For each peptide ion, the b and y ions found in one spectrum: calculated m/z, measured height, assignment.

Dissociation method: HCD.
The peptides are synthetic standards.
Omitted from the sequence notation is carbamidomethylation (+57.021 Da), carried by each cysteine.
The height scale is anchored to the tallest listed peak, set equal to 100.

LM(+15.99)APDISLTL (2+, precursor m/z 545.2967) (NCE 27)
132.102 (81.1) y1
233.150 (100.0) y2
261.127 (18.6) b2
332.164 (12.6) b3
544.244 (10.2) b5
657.328 (31.1) b6
744.360 (52.5) b7
857.444 (43.9) b8
958.491 (7.8) b9

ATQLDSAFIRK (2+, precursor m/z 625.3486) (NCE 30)
147.113 (4.4) y1
173.092 (11.8) b2
301.151 (24.9) b3
303.214 (11.0) y2
361.221 (4.5) y6^2
414.235 (7.2) b4
416.298 (8.3) y3
418.735 (2.1) y7^2
475.277 (4.0) y8^2
529.262 (4.7) b5
539.306 (32.8) y9^2
563.366 (16.6) y4
589.830 (26.7) y10^2
634.404 (15.8) y5
721.436 (56.4) y6
836.462 (100.0) y7
949.547 (77.8) y8
1077.605 (24.5) y9
1103.584 (1.5) b10

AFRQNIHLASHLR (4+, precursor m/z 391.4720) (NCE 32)
175.119 (47.6) y1
213.135 (21.5) y3^2
219.113 (3.2) b2
256.651 (11.8) y4^2
278.496 (16.4) y7^3
288.203 (64.9) y2
292.169 (12.5) y5^2
309.161 (3.5) b5^2
316.191 (5.7) y8^3
348.711 (11.8) y6^2
365.703 (1.8) b6^2
375.214 (14.0) b3
380.209 (0.9) b10^3
417.241 (32.0) y7^2
425.262 (20.5) y3
434.233 (27.0) b7^2
448.925 (4.6) y11^3
490.775 (11.9) b8^2
497.948 (8.8) y12^3
503.272 (13.0) b4
512.294 (52.6) y4
526.293 (7.3) b9^2
569.809 (3.9) b10^2
583.331 (100.0) y5
594.833 (1.8) y10^2
617.315 (74.2) b5
696.415 (62.2) y6
730.399 (24.4) b6
833.474 (5.8) y7
867.458 (4.4) b7

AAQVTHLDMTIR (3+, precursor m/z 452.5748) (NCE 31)
143.081 (43.9) b2
175.119 (42.4) y1
271.140 (10.1) b3
288.203 (14.5) y2
389.251 (18.9) y3
443.234 (95.2) y7^2
493.758 (58.9) y8^2
520.291 (54.0) y4
543.292 (33.0) y9^2
591.303 (4.1) b11^2
607.322 (12.6) y10^2
608.315 (5.5) b6
635.318 (90.3) y5
642.840 (17.6) y11^2
748.402 (100.0) y6
885.461 (35.9) y7
986.509 (45.3) y8
1085.577 (7.3) y9

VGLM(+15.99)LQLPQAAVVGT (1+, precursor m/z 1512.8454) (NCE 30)
270.181 (12.9) b3
417.217 (42.4) b4
517.298 (3.3) y6
530.301 (37.2) b5
658.359 (82.3) b6
742.409 (100.0) y8
771.443 (91.6) b7
855.493 (7.5) y9
868.496 (6.2) b8
996.555 (8.8) b9
1067.592 (9.6) b10
1138.629 (9.3) b11
1237.697 (5.2) b12

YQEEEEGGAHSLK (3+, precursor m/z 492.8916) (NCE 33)
147.113 (47.4) y1
242.648 (8.1) y4^2
260.197 (7.2) y2
292.129 (51.0) b2
306.677 (6.5) y6^2
335.188 (27.1) y7^2
347.229 (38.3) y3
399.709 (9.1) y8^2
421.172 (7.7) b3
464.230 (11.2) y9^2
484.288 (20.4) y4
550.214 (4.8) b4
555.325 (13.5) y5
593.273 (23.1) y11^2
612.346 (21.9) y6
669.368 (100.0) y7
798.410 (37.2) y8
927.453 (24.2) y9
1056.496 (6.0) y10

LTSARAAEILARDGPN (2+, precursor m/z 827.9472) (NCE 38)
133.061 (12.1) y1
215.139 (13.8) b2
230.114 (45.3) y2
287.135 (11.9) y3
302.171 (3.1) b3
402.162 (4.5) y4
529.309 (20.1) b5
558.263 (7.2) y5
600.346 (3.9) b6
627.370 (20.2) b12^2
629.300 (12.5) y6
671.383 (3.5) b7
677.365 (4.9) y13^2
684.883 (100.0) b13^2
713.394 (14.6) b14^2
720.881 (5.4) y14^2
742.384 (12.7) y7
761.920 (14.7) b15^2
800.426 (40.0) b8
855.468 (22.4) y8
913.510 (21.4) b9
984.511 (11.7) y9
1026.594 (17.8) b10
1055.548 (23.7) y10
1097.631 (13.5) b11
1126.585 (26.6) y11

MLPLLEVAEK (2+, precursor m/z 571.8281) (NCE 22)
147.113 (0.3) y1
245.132 (12.8) b2
276.155 (0.3) y2
342.185 (0.5) b3
347.193 (0.3) y3
446.261 (0.5) y4
449.766 (100.0) y8^2
455.269 (0.6) b4
506.308 (1.3) y9^2
568.353 (0.5) b5
575.304 (1.3) y5
688.388 (3.1) y6
697.395 (0.2) b6
796.464 (0.1) b7
801.472 (1.3) y7
867.501 (0.1) b8
898.524 (26.9) y8
996.543 (0.1) b9
1011.608 (0.6) y9

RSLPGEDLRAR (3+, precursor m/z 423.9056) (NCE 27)
175.119 (3.2) y1
201.632 (0.9) y3^2
244.140 (0.5) b2
246.156 (1.1) y2
258.174 (100.0) y4^2
315.688 (6.7) y5^2
357.224 (5.4) b3
457.246 (3.8) y8^2
511.299 (3.7) b5
512.780 (2.1) b9^2
513.788 (1.9) y9^2
548.299 (1.4) b10^2
557.304 (6.8) y10^2
630.368 (0.5) y5
640.341 (4.8) b6
755.368 (43.9) b7
913.485 (0.6) y8

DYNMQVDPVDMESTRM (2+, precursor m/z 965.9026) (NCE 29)
279.098 (19.5) b2
306.159 (3.9) y2
393.140 (66.7) b3
407.207 (3.3) y3
494.239 (16.4) y4
524.181 (22.4) b4
533.239 (1.8) y9^2
590.752 (1.0) y10^2
623.282 (10.1) y5
640.286 (1.4) y11^2
652.240 (11.5) b5
704.316 (1.2) y12^2
751.308 (12.4) b6
754.322 (18.5) y6
769.836 (1.4) y13^2
826.857 (1.1) y14^2
866.335 (2.3) b7
869.349 (20.3) y7
968.418 (2.7) y8
1062.456 (1.2) b9
1065.470 (100.0) y9
1180.497 (68.8) y10
1279.566 (35.4) y11
1407.624 (13.1) y12
1538.665 (1.9) y13

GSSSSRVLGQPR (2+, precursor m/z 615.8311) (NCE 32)
145.061 (8.3) b2
175.119 (25.1) y1
272.172 (46.3) y2
400.230 (7.3) y3
456.772 (7.7) y8^2
457.252 (47.8) y4
500.288 (9.8) y9^2
543.804 (10.7) y10^2
562.258 (17.1) b6
570.336 (46.8) y5
661.326 (7.5) b7
669.404 (50.3) y6
774.410 (21.9) b8
831.432 (16.3) b9
959.490 (100.0) b10
1056.543 (10.6) b11